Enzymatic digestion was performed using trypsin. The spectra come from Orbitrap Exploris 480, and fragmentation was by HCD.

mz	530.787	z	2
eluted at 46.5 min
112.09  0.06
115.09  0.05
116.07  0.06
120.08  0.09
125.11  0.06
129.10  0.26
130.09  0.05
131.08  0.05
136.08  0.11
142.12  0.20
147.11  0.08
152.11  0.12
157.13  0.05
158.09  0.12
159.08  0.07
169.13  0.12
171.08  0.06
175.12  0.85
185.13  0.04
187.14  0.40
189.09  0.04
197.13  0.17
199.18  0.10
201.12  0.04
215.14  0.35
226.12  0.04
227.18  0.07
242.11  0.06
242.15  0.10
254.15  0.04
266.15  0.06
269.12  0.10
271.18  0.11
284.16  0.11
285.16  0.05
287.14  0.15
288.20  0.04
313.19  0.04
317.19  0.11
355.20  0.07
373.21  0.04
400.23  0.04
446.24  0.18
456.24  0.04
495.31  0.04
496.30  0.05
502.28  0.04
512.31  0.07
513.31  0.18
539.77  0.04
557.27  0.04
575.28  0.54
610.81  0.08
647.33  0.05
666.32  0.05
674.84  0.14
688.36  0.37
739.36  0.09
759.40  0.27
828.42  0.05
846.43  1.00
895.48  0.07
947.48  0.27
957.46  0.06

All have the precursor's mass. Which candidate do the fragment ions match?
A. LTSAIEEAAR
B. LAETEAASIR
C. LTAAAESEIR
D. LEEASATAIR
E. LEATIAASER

A; LTSAIEEAAR.

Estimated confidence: 99%
Labelled peaks: y8 846.43, y1 175.12, y5 575.28, a2 187.14, y6 688.36, b2 215.14, y9 947.48, y7 759.40, y4 446.24, b2-H2O 197.13, y1-NH3 158.09, y3 317.19, b3-H2O 284.16, b4-H2O 355.20, int(SA) 159.08, immonium R-NH3 112.09, int(TS-H2O) 171.08, y8-H2O 828.42, int(SA-CO) 131.08, int(AI-CO) 157.13, y5-H2O 557.27, b4 373.21, int(TS) 189.09, int(AI) 185.13